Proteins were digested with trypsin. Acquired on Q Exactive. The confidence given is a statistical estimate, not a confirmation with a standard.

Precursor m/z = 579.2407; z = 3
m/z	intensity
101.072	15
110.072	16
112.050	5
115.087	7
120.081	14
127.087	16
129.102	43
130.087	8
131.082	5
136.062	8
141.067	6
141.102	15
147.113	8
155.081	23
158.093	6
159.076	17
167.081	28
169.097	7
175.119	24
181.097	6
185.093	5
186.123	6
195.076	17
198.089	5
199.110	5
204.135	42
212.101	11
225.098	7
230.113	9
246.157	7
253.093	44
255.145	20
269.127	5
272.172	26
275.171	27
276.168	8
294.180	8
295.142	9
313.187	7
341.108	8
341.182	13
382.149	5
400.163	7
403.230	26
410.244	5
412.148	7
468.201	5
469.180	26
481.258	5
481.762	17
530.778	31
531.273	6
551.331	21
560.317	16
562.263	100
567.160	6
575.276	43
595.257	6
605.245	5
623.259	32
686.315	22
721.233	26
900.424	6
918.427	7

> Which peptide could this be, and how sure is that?
DHFS(ph)PGPGGTQGDGAAGK, 99%

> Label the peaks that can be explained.
b2 (253.093), y7 (575.276), y1-H2O (129.102), y2 (204.135), b6-H3PO4 (623.259), y3 (275.171), b6 (721.233), y5 (403.230), b4-H3PO4 (469.180), y8-NH3 (686.315), imm H (110.072), imm Q (101.072), imm F (120.081), int. GPG (212.101), y1 (147.113), y1-NH3 (130.087), a2 (225.098), b3 (400.163), y11 (918.427), y2-H2O (186.123), b4 (567.160), y11-H2O (900.424), b10-H3PO4 2+ (468.201), b3-H2O (382.149)

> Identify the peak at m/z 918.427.
m/z 918.427 is assigned as y11, that is, the last 11 residues (GGTQGDGAAGK), charge 1+.

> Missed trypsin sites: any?
Missed cleavages: none.